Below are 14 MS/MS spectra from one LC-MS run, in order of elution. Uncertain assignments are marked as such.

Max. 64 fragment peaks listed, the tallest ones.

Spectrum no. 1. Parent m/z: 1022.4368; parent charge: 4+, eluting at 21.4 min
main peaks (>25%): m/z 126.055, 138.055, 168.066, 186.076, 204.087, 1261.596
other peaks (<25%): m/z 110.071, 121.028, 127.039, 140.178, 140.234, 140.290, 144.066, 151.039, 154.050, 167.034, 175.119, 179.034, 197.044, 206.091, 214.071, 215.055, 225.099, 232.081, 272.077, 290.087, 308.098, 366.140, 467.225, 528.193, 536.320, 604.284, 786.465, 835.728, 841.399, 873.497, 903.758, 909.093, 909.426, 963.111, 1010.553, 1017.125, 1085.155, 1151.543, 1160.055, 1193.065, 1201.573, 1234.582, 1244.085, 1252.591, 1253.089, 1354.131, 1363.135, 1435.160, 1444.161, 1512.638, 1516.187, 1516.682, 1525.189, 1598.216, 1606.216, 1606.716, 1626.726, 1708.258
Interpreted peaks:
y1 +R: 175.119
y4 +FTL: 536.320
y6 +HL: 786.465
y7 +S: 873.497
y8 +H: 1010.553
b2 +HS: 225.099
b4 +IE: 467.225
b5 +H: 604.284
oxonium HexNAc fragment: 138.055
oxonium HexNAc fragment: 144.066
oxonium HexNAc-2H2O: 168.066
oxonium HexNAc-H2O: 186.076
oxonium HexNAc: 204.087
oxonium NeuGc-H2O: 290.087
oxonium NeuGc: 308.098
oxonium HexHexNAc: 366.140
oxonium Hex2HexNAc: 528.193
Y1^3: 841.399
Y2^3: 909.093
Y3^3: 963.111
Y4^3: 1017.125
Y0^2: 1160.055
Y1^2: 1261.596
Y2^2: 1363.135
Y3^2: 1444.161
Y4^2: 1525.189
Y5^2: 1606.216
imm H: 110.071
Y2^3 M+1: 909.426
Y5^2 M+1: 1606.716
Proposed peptide: HSIEHFNN[Glycan:HexNAc4Hex4NeuGc1]NTDHSHLFTLR
Reliability: 90%
Modified residues: an N-glycan of composition HexNAc4Hex4NeuGc1 on N8 | Monoisotopic mass: 4085.7132 Da | Share of listed intensity explained: 80%

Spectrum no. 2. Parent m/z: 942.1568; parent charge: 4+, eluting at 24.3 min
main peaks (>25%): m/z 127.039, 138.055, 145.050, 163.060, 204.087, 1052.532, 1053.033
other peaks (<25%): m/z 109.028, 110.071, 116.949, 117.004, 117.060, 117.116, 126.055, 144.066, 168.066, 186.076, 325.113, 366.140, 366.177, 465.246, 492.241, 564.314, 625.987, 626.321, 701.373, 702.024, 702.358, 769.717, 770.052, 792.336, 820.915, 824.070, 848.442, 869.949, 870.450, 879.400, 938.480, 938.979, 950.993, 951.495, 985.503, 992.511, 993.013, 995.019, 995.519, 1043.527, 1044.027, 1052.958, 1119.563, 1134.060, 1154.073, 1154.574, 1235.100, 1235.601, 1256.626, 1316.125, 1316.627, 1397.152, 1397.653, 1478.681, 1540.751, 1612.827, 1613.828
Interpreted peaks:
b3 +DIH: 366.177
b4 +V: 465.246
b5 +V: 564.314
b6 +H: 701.373
b7 +F: 848.442
b8 +H: 985.503
b14: 1612.827
oxonium HexNAc fragment: 138.055
oxonium HexNAc fragment: 144.066
oxonium HexNAc-2H2O: 168.066
oxonium HexNAc-H2O: 186.076
oxonium HexNAc: 204.087
oxonium HexHexNAc: 366.140
Y1^3: 702.024
Y2^3: 769.717
Y0^2: 950.993
Y1^2: 1052.532
Y2^2: 1154.073
Y3^2: 1235.100
Y4^2: 1316.125
Y5^2: 1397.152
imm H: 110.071
Y1^3 M+1: 702.358
Y2^3 M+1: 770.052
Y0^2 M+1: 951.495
Y1^2 M+1: 1053.033
Y2^2 M+1: 1154.574
Y3^2 M+1: 1235.601
Y4^2 M+1: 1316.627
b14 M+1: 1613.828
Proposed peptide: DIHVVHFHGQTLLDN[Glycan:HexNAc2Hex9]R
Reliability: 90%
Modified residues: an N-glycan of composition HexNAc2Hex9 on N15 | Monoisotopic mass: 3764.6045 Da | Share of listed intensity explained: 62%

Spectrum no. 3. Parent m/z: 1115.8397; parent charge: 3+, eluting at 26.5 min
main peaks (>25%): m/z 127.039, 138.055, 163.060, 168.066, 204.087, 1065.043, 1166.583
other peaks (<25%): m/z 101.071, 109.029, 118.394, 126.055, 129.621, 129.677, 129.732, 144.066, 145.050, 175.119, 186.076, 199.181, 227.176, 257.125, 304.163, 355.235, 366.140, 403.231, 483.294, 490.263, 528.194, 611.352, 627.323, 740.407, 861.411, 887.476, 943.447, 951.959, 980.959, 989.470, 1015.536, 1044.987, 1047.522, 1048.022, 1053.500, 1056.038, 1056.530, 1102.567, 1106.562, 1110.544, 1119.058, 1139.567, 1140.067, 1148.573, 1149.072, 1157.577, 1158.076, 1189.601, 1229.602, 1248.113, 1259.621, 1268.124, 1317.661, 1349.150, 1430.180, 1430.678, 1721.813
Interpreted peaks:
y1 +R: 175.119
y2 +E: 304.163
y3 +V: 403.231
y4 +S: 490.263
y5 +H: 627.323
y6 +L: 740.407
y7 +F: 887.476
y8 +Q: 1015.536
y9 +S: 1102.567
y10 +S: 1189.601
y11 +Q: 1317.661
y16^2: 951.959
b2 +LL: 227.176
b3 +Q: 355.235
b4 +Q: 483.294
b5 +Q: 611.352
y16-NH3^2: 943.447
a2: 199.181
oxonium HexNAc fragment: 138.055
oxonium HexNAc fragment: 144.066
oxonium HexNAc-2H2O: 168.066
oxonium HexNAc-H2O: 186.076
oxonium HexNAc: 204.087
oxonium HexHexNAc: 366.140
oxonium Hex2HexNAc: 528.194
Y0^2: 1065.043
Y1^2: 1166.583
Y2^2: 1268.124
Y3^2: 1349.150
Y4^2: 1430.180
internal-QQ: 257.125
imm Q: 101.071
Y4^2 M+1: 1430.678
Proposed peptide: LLQQQSN[Glycan:HexNAc2Hex5]QSSQFLHSVER
Reliability: 90%
Modified residues: an N-glycan of composition HexNAc2Hex5 on N7 | Monoisotopic mass: 3344.4890 Da | Share of listed intensity explained: 68%

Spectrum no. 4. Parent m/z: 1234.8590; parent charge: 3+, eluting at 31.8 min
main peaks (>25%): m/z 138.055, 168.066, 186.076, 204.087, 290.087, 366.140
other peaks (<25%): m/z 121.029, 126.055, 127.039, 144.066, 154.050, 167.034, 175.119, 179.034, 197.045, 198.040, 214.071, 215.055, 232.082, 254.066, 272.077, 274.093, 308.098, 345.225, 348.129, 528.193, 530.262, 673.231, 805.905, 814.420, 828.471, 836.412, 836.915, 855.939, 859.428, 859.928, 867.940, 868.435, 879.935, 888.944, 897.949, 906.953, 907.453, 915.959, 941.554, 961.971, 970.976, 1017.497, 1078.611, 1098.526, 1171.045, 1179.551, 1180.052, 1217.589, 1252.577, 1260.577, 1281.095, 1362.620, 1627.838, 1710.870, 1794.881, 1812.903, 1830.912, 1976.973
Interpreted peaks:
y1 +R: 175.119
y3 +GL: 345.225
y7: 828.471
y8 +L: 941.554
y9 +H: 1078.611
oxonium HexNAc fragment: 138.055
oxonium HexNAc fragment: 144.066
oxonium HexNAc-2H2O: 168.066
oxonium HexNAc-H2O: 186.076
oxonium HexNAc: 204.087
oxonium NeuGc-H2O: 290.087
oxonium NeuGc: 308.098
oxonium HexHexNAc: 366.140
oxonium Hex2HexNAc: 528.193
Y0^2: 814.420
Y1^2: 915.959
Y2^2: 1017.497
Y3^2: 1098.526
Y4^2: 1179.551
Y5^2: 1260.577
Y0: 1627.838
Y1: 1830.912
Y4^2 M+1: 1180.052
Proposed peptide: NSSNFHLNQLQGLR plus an N-glycan near 2075 Da; its composition is open
Reliability: 90%

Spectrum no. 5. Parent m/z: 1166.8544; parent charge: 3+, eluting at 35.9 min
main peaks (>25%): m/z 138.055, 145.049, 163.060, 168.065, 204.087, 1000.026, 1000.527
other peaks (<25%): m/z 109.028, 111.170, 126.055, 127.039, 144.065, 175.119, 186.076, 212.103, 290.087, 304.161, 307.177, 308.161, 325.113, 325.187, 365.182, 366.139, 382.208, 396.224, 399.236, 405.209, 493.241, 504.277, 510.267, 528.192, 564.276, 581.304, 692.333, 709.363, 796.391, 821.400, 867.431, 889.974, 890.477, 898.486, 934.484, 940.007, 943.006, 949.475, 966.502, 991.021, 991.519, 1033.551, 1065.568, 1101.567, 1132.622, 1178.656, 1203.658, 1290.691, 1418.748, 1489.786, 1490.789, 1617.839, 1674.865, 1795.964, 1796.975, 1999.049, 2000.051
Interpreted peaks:
y1 +R: 175.119
y2 +E: 304.161
y3 +T: 405.209
y4 +V: 504.277
b2 +NP: 212.103
b3 +L: 325.187
b4 +G: 382.208
b5 +Q: 510.267
b6 +A: 581.304
b7 +Q: 709.363
b8 +S: 796.391
b9 +A: 867.431
b10 +V: 966.502
b11 +V: 1065.568
b12 +I: 1178.656
b3-H2O: 307.177
b3-NH3: 308.161
b4-NH3: 365.182
b5-NH3: 493.241
b6-NH3: 564.276
b7-NH3: 692.333
b10-NH3: 949.475
oxonium HexNAc fragment: 138.055
oxonium HexNAc fragment: 144.065
oxonium HexNAc-2H2O: 168.065
oxonium HexNAc-H2O: 186.076
oxonium HexNAc: 204.087
oxonium HexHexNAc: 366.139
oxonium Hex2HexNAc: 528.192
Y0^2: 898.486
Y1^2: 1000.026
Y2^2: 1101.567
Y0: 1795.964
Y1: 1999.049
internal-PLGQ: 396.224
Y1^2 M+1: 1000.527
Y0 M+1: 1796.975
Y1 M+1: 2000.051
Proposed peptide: NPLGQAQSAVVIN[Glycan:HexNAc2Hex8]VTER
Reliability: 90%
Modified residues: an N-glycan of composition HexNAc2Hex8 on N13 | Monoisotopic mass: 3497.5401 Da | Share of listed intensity explained: 64%

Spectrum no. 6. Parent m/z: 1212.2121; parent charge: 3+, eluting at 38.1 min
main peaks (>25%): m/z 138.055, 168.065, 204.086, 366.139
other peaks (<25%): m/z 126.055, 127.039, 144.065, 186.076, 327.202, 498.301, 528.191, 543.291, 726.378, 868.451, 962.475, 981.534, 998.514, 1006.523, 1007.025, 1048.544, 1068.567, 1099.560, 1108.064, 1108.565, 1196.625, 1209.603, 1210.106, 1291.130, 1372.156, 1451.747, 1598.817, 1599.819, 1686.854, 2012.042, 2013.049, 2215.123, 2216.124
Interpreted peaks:
y4: 498.301
y8: 868.451
y9 +L: 981.534
y10 +S: 1068.567
y11 +Q: 1196.625
y14 +PSA: 1451.747
y14^2: 726.378
y15 +F: 1598.817
b3 +VNL: 327.202
b5-H2O: 543.291
oxonium HexNAc fragment: 138.055
oxonium HexNAc fragment: 144.065
oxonium HexNAc-2H2O: 168.065
oxonium HexNAc-H2O: 186.076
oxonium HexNAc: 204.086
oxonium HexHexNAc: 366.139
oxonium Hex2HexNAc: 528.191
Y0^2: 1006.523
Y1^2: 1108.064
Y2^2: 1209.603
Y0: 2012.042
Y1: 2215.123
Y0^2 M+1: 1007.025
Y1^2 M+1: 1108.565
Y2^2 M+1: 1210.106
y15 M+1: 1599.819
Y0 M+1: 2013.049
Y1 M+1: 2216.124
Proposed peptide: VN[Glycan:HexNAc4Hex5]LSFPSAQSLPASDTHLK
Reliability: 90%
Modified residues: an N-glycan of composition HexNAc4Hex5 on N2 | Monoisotopic mass: 3633.6191 Da | Share of listed intensity explained: 94%

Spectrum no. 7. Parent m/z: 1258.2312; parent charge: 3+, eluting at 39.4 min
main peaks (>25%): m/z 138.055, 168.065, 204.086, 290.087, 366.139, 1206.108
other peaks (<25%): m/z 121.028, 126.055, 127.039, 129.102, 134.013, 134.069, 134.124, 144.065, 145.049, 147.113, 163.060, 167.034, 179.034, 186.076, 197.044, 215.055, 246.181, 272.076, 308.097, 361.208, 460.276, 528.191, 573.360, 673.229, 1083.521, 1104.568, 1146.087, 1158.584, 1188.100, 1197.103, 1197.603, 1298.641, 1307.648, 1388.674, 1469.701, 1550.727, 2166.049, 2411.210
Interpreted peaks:
y1 +K: 147.113
y2 +V: 246.181
y3 +D: 361.208
y4 +V: 460.276
y5 +I: 573.360
y1-H2O: 129.102
oxonium HexNAc fragment: 138.055
oxonium HexNAc fragment: 144.065
oxonium HexNAc-2H2O: 168.065
oxonium HexNAc-H2O: 186.076
oxonium HexNAc: 204.086
oxonium NeuGc-H2O: 290.087
oxonium NeuGc: 308.097
oxonium HexHexNAc: 366.139
oxonium Hex2HexNAc: 528.191
Y0^2: 1104.568
Y1^2: 1206.108
Y2^2: 1307.648
Y3^2: 1388.674
Y4^2: 1469.701
Y5^2: 1550.727
Y1: 2411.210
Proposed peptide: IN[Glycan:HexNAc3Hex4NeuGc1]VSYTGERPSSNMVIVDVK
Reliability: 90%
Modified residues: an N-glycan of composition HexNAc3Hex4NeuGc1 on N2 | Monoisotopic mass: 3771.6654 Da | Share of listed intensity explained: 88%

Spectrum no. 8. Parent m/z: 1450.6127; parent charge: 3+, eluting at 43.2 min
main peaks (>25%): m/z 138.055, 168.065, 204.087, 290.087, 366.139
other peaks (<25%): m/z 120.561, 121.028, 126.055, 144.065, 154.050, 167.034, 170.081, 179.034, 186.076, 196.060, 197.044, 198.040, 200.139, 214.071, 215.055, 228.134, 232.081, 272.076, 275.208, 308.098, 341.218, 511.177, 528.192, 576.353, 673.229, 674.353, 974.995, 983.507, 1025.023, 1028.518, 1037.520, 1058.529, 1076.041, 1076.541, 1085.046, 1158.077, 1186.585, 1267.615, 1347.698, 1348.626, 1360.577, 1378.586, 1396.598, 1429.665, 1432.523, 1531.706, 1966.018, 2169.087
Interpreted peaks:
y2 +KK: 275.208
y5 +GMI: 576.353
b2 +NL: 228.134
b3 +I: 341.218
b13-H2O: 1429.665
a2: 200.139
oxonium HexNAc fragment: 138.055
oxonium HexNAc fragment: 144.065
oxonium HexNAc-2H2O: 168.065
oxonium HexNAc-H2O: 186.076
oxonium HexNAc: 204.087
oxonium NeuGc-H2O: 290.087
oxonium NeuGc: 308.098
oxonium HexHexNAc: 366.139
oxonium Hex2HexNAc: 528.192
Y0^2: 983.507
Y1^2: 1085.046
Y1+Fuc^2: 1158.077
Y2^2: 1186.585
Y3^2: 1267.615
Y4^2: 1348.626
Y0: 1966.018
Y1: 2169.087
Proposed peptide: NLINDYVSN[Glycan:HexNAc4Hex5Fuc1NeuGc2]QTQGMIKK picked at isotope +1
Reliability: 90%
Modified residues: an N-glycan of composition HexNAc4Hex5Fuc1NeuGc2 on N9 | Monoisotopic mass: 4347.8191 Da | Share of listed intensity explained: 83%

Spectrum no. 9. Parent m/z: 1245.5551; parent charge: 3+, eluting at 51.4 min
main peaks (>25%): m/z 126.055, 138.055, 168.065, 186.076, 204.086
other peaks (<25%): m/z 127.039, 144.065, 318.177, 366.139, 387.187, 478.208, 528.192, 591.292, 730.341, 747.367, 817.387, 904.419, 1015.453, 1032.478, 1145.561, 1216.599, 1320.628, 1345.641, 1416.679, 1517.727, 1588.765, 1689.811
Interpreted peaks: -
Proposed peptide: unknown

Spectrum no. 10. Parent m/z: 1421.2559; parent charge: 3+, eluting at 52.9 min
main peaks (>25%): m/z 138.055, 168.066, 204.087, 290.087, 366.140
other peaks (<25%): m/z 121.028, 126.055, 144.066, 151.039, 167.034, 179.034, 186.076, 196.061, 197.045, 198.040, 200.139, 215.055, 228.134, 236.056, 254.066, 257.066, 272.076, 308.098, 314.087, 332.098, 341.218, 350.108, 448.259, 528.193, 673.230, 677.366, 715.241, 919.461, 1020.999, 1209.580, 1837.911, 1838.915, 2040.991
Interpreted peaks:
y4: 448.259
y6 +TQ: 677.366
b2 +NL: 228.134
b3 +I: 341.218
b8: 919.461
a2: 200.139
oxonium HexNAc fragment: 138.055
oxonium HexNAc fragment: 144.066
oxonium HexNAc-2H2O: 168.066
oxonium HexNAc-H2O: 186.076
oxonium HexNAc: 204.087
oxonium NeuGc-H2O: 290.087
oxonium NeuGc: 308.098
oxonium HexHexNAc: 366.140
oxonium Hex2HexNAc: 528.193
Y1^2: 1020.999
Y0: 1837.911
Y1: 2040.991
Y0 M+1: 1838.915
Proposed peptide: NLINDYVSNQTQGMIK with an N-glycan of about 2424 Da, composition not settled
Reliability: 90%

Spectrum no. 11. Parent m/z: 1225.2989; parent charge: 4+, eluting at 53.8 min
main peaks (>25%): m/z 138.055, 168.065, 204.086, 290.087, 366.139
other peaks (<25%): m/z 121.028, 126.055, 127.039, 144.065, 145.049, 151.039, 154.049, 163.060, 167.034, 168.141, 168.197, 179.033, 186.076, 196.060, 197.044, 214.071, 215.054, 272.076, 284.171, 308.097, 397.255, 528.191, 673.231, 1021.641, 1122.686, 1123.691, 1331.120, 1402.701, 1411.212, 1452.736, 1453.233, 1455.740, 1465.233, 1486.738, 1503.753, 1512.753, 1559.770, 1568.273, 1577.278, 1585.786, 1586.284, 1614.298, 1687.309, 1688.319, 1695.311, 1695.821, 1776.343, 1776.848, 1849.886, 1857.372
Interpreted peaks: -
Proposed peptide: unidentified

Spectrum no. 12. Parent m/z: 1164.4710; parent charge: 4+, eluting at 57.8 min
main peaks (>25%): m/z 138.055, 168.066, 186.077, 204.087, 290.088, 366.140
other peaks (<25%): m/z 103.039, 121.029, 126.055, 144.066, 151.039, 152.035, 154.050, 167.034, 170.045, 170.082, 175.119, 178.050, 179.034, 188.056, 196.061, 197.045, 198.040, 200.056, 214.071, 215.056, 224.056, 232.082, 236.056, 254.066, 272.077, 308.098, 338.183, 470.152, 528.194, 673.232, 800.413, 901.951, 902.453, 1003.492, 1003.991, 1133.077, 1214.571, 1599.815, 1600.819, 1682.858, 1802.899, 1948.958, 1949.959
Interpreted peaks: -
Proposed peptide: no confident match

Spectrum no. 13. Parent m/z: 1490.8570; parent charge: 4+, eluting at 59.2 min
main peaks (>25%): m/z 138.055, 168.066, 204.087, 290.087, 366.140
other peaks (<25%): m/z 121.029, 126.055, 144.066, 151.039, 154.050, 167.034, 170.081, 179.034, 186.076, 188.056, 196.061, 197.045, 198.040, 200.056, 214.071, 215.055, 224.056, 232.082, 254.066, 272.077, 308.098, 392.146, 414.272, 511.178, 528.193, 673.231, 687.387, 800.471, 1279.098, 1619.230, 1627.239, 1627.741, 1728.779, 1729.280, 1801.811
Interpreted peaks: -
Proposed peptide: unassigned

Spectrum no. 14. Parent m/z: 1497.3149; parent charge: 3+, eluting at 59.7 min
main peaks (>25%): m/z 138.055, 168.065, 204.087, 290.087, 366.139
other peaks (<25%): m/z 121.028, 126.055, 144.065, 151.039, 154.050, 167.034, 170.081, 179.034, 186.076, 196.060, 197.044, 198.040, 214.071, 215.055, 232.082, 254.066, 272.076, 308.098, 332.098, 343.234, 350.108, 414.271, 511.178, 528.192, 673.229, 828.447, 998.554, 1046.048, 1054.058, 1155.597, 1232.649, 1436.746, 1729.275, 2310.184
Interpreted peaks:
y3 +PVK: 343.234
y7: 828.447
y9 +AV: 998.554
y11 +SF: 1232.649
y13 +GF: 1436.746
oxonium HexNAc fragment: 138.055
oxonium HexNAc fragment: 144.065
oxonium HexNAc-2H2O: 168.065
oxonium HexNAc-H2O: 186.076
oxonium HexNAc: 204.087
oxonium NeuGc-H2O: 290.087
oxonium NeuGc: 308.098
oxonium HexHexNAc: 366.139
oxonium Hex2HexNAc: 528.192
Y0^2: 1054.058
Y1^2: 1155.597
Y1: 2310.184
Proposed peptide: LTNQTLGFSFAVEQDIPVK plus an N-glycan near 2383 Da; its composition is open
Reliability: 90%

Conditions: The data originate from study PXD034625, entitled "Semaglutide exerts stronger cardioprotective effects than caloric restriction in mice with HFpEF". Source organism: Mus musculus. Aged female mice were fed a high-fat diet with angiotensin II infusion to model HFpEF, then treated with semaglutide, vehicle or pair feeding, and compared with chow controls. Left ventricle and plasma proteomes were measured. Proteins from plasma digested with trypsin, peptides fractionated offline (Dionex Ultimate 3000), separated by Easy-nLC 1200 and measured on Orbitrap Exploris 480 or Q Exactive HF; DDA library runs, DIA for samples. The sample: material: blood plasma. Digestion: trypsin. Fragmentation | HCD.